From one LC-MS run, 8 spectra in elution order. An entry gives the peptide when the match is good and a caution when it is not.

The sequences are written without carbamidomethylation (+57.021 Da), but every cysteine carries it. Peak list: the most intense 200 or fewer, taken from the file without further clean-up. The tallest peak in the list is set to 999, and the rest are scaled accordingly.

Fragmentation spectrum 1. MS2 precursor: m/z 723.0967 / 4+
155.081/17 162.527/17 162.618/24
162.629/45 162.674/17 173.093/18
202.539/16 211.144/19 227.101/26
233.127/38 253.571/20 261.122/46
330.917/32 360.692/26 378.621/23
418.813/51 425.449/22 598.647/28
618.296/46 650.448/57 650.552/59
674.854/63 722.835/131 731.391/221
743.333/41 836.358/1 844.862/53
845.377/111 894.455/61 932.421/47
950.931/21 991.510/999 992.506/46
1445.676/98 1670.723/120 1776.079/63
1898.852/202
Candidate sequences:
1) EAMQHKDEKETMTEPLPYIEDVQK | 60%
Ions assigned:
ion	m/z
a2	173.093
int. PL	211.144
int. EP	227.101
int. PY-28	233.127
int. PY	261.122
y6	731.391
b14-17^2	836.358
b14^2	844.862
y7	894.455
y8	991.510
y8 iso1	992.506
b14-18	1670.723
b16	1898.852

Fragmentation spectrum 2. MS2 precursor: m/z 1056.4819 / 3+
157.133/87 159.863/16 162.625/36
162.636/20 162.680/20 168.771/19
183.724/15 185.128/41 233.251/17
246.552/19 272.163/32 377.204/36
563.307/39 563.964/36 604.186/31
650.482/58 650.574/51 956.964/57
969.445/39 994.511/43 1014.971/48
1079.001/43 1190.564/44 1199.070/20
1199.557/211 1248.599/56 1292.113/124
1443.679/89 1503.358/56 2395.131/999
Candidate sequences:
1) ALSDTS[Phospho]VGSLEDERQYQNTSTLESVTEK | 25%
2) ALSDT[Phospho]SVGSLEDERQYQNTSTLESVTEK | 15%
3) ALSDTSVGS[Phospho]LEDERQYQNTSTLESVTEK | 15%
The doubt is over which residue is modified.
Ions assigned, assuming the first:
ion	m/z
a2	157.133
b2	185.128
b3	272.163
y3	377.204
y5	563.307
y16^2	956.964
y18^2	1079.001
y21-17^2	1199.070
y22-17^2	1248.599

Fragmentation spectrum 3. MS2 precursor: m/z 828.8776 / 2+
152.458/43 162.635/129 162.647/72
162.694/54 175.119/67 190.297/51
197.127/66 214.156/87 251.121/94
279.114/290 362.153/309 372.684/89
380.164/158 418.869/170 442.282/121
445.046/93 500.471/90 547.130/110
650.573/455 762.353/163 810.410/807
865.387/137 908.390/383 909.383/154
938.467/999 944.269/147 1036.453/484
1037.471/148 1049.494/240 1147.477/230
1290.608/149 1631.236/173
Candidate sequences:
1) MFTIQGAPSDS[Phospho]GPLR | 60%
2) MFTIQGAPS[Phospho]DSGPLR | 30%
The doubt is over which residue is modified.
Ions assigned, assuming the first:
ion	m/z
y1	175.119
a2	251.121
b2	279.114
b3-18	362.153
b3	380.164
y4	442.282
y8-98	810.410
y8	908.390
y10-98	938.467
y10	1036.453
y11-17	1147.477

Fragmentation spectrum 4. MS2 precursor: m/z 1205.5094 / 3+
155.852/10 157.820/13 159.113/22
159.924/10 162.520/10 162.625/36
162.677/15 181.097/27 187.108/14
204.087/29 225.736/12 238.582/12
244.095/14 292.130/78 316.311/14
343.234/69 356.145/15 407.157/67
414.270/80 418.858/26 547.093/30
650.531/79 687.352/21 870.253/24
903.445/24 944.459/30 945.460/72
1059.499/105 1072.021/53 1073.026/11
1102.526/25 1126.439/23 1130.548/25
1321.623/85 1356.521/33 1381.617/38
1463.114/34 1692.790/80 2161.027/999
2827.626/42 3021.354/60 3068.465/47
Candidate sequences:
1) SVYQDYDS[Phospho]DSDVPEELKQDYVDEQTGDAPVK | 45%
2) SVYQDYDSDS[Phospho]DVPEELKQDYVDEQTGDAPVK | 30%
3) S[Phospho]VYQDYDSDSDVPEELKQDYVDEQTGDAPVK | 5%
The doubt is over which residue is modified.
Ions assigned, assuming the first:
ion	m/z
a2	159.113
b2	187.108
int. YQ	292.130
y3	343.234
int. PEE	356.145
int. YQD	407.157
y4	414.270
y16^2	903.445
y9	944.459
y10	1059.499
y19-18^2	1072.021
y20^2	1130.548
y12	1321.623
b12-98	1356.521
y15	1692.790
y19	2161.027

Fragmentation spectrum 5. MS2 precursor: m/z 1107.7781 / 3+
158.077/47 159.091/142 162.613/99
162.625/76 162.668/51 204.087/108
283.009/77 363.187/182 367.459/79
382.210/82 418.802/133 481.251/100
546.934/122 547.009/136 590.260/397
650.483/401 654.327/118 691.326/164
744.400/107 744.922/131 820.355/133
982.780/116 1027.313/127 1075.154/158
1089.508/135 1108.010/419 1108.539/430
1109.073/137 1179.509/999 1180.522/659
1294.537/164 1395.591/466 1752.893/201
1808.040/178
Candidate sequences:
1) AAAGQS[Phospho]VSVSVDDGGDDWETDPDFENDVSEK | 25%
2) AAAGQSVS[Phospho]VSVDDGGDDWETDPDFENDVSEK | 20%
3) AAAGQSVSVS[Phospho]VDDGGDDWETDPDFENDVSEK | 15%
The doubt is over which residue is modified.
Ions assigned, assuming the first:
ion	m/z
imm. W	159.091
y3	363.187
y10^2	590.260
b8-98	654.327
y6	691.326
y7	820.355
y10	1179.509
y10 iso1	1180.522
y11	1294.537
y12	1395.591

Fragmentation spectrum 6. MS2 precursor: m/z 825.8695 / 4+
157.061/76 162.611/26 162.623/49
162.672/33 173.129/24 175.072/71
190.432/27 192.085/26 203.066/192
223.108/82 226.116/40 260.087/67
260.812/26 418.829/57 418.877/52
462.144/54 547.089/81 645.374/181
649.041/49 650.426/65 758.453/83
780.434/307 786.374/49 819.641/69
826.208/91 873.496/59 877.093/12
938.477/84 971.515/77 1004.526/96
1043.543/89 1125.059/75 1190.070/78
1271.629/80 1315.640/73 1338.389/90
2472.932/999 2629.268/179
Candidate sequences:
1) SDGDSISYEYSSLKEEES[Phospho]PIMDLPCLKK | 60%
2) SDGDSISYEYS[Phospho]SLKEEESPIMDLPCLKK | 15%
3) SDGDSISYEYSS[Phospho]LKEEESPIMDLPCLKK | 15%
The doubt is over which residue is modified.
Ions assigned, assuming the first:
ion	m/z
a2	175.072
b2	203.066
b3	260.087
b5	462.144
y5	645.374
y6	758.453
y8	1004.526
y19-98^2	1125.059

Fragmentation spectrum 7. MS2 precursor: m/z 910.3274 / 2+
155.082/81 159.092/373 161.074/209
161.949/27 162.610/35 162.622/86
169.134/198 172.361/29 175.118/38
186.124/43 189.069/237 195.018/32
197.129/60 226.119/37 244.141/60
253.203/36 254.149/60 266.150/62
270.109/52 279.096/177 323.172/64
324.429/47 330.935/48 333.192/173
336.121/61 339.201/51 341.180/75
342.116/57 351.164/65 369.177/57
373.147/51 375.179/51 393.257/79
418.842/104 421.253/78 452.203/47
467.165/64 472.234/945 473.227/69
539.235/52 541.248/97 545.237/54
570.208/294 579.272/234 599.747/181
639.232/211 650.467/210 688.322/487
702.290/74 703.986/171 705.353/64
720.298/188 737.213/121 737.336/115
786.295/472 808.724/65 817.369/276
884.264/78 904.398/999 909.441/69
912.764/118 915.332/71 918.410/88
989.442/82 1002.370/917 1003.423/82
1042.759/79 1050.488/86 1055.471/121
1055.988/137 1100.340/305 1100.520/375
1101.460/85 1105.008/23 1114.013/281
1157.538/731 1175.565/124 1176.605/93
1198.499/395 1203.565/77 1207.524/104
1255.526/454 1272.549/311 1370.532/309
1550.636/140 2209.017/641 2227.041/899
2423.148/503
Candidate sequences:
1) GMYDGPVSEFS[Phospho]PMS[Phospho]R | 99%
Ions assigned:
ion	m/z
a2	161.074
y1	175.118
b2	189.069
y2-98	244.141
int. GPV	254.149
int. DGP	270.109
int. GPVS	341.180
y2	342.116
int. DGPV	369.177
y3-98	375.179
b4	467.165
y4-98	472.234
y4	570.208
y10-98^2	599.747
y5-98	639.232
b7-18	702.290
b7	720.298
y5	737.213
y6-98	786.295
y6	884.264
y7-98	915.332
y8-98	1002.370
y8	1100.340
y10-98	1198.499
y11-98	1255.526
y12-98	1370.532

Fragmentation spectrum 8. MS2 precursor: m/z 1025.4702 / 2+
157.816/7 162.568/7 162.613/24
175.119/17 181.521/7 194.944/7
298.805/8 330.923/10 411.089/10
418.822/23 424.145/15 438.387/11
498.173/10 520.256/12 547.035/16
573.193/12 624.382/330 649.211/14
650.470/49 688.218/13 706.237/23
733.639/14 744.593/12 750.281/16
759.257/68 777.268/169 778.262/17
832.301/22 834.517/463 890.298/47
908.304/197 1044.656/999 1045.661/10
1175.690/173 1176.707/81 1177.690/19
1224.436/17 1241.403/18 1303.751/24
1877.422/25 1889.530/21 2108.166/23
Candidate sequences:
1) DGYES[Phospho]DGAMPLPLPGPVVR | 90%
Ions assigned:
ion	m/z
y1	175.119
int. S[Phospho]DGA	411.089
y6	624.382
b6-98	649.211
b8-98	777.268
y8	834.517
b9-98	908.304
y10	1044.656
y10 iso1	1045.661
y11	1175.690
y13	1303.751

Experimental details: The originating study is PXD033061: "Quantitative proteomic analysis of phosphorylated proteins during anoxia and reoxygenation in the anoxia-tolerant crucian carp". The sample comes from Carassius carassius. Sample conditions: material: brain; extract: phosphopeptides (TiO2 enrichment). The digesting enzyme was trypsin. Acquired on Q Exactive.